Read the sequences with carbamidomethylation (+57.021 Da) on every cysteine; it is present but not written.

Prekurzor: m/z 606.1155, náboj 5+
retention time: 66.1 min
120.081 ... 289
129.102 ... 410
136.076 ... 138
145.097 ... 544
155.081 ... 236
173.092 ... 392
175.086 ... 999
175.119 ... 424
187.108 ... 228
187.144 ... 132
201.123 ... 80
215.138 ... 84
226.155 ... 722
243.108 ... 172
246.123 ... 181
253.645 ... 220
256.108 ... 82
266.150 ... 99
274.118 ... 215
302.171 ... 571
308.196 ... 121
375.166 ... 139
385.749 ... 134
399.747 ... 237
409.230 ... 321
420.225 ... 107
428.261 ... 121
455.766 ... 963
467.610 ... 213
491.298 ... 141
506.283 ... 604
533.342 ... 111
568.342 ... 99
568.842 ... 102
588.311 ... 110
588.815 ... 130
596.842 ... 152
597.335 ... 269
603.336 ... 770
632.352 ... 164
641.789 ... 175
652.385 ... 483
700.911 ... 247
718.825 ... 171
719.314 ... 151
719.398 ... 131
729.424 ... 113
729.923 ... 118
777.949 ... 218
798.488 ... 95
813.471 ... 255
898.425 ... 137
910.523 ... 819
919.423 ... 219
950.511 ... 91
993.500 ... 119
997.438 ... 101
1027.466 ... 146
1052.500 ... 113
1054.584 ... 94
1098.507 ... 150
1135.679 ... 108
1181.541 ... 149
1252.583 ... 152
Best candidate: TAW(+15.99)AETSRPPETEPGPPAPKPPLPPPHR (probable)
Molecular formula: C137H208N38O40 | Share of listed intensity explained: 63% | Protein: Protein PRRC2A (PRRC2A, P48634) | Organism: Homo sapiens | Precursor neutral mass: 3025.541 Da | Order not fixed by the main ion series: T1-A2, A4-R8, P9-E13, P17-A18, P19-K20, P22-L23, P26-H27
Peak labels:
- y1 +R, 175.119
- y3 +PH, 409.230
- y4 +P, 506.283
- y4^2, 253.645
- y5 +P, 603.336
- y5^2, 302.171
- y7 +PL, 813.471
- y8 +P, 910.523
- y8^2, 455.766
- y10 +PK, 1135.679
- y10^2, 568.342
- y12^2 +PA, 652.385
- y13^2 +P, 700.911
- y13^3, 467.610
- y14^2 +G, 729.424
- y15^2 +P, 777.949
- b2 +TA, 173.092
- b3 +W(+15.99), 375.166
- b8, 919.423
- b2-H2O, 155.081
- a2, 145.097
- internal-PK, 226.155
- internal-AW(+15.99)-CO, 246.123
- internal-PPA, 266.150
- internal-AW(+15.99), 274.118
- internal-PPL, 308.196
- internal-PGPPA, 420.225
- internal-PPAPK, 491.298
- internal-PKPPL, 533.342
- y10^2 iso1, 568.842
- y14^2 iso1, 729.923

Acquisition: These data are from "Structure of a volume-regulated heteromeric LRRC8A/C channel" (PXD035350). The study covers Homo sapiens and Mus musculus. Digestion enzyme: trypsin. Mass spectrometer: Orbitrap Exploris 480.